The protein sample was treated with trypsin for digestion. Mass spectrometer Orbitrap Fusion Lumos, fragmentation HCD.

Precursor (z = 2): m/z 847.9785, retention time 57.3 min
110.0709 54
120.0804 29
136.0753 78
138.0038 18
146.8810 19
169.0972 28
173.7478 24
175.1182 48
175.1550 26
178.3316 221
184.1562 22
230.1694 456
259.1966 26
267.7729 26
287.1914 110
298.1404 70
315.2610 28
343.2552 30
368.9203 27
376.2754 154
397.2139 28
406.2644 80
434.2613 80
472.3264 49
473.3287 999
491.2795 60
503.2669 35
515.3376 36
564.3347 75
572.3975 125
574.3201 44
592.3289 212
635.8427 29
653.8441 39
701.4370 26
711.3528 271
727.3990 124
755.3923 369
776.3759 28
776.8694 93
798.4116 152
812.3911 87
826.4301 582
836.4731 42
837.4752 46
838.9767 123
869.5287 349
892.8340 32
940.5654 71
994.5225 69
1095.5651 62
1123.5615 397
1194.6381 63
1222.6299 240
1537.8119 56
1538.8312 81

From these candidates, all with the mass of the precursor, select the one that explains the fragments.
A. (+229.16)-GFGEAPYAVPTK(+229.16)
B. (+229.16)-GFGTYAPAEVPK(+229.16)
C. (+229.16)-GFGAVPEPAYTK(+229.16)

B

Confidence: 99%
Explained peaks: 120.0804 imm F; 136.0753 imm Y; 169.0972 int. AP; 230.1694 whole tag; 259.1966 a1; 287.1914 b1; 298.1404 int. PAE; 376.2754 y1; 406.2644 a2; 434.2613 b2; 473.3287 y2; 491.2795 b3; 564.3347 a4; 572.3975 y3; 574.3201 b4-H2O; 592.3289 b4; 701.4370 y4; 727.3990 a5; 755.3923 b5; 826.4301 b6; 838.9767 prec-H2O++; 869.5287 y6; 940.5654 y7; 994.5225 b8; 1095.5651 a9; 1123.5615 b9; 1194.6381 a10; 1222.6299 b10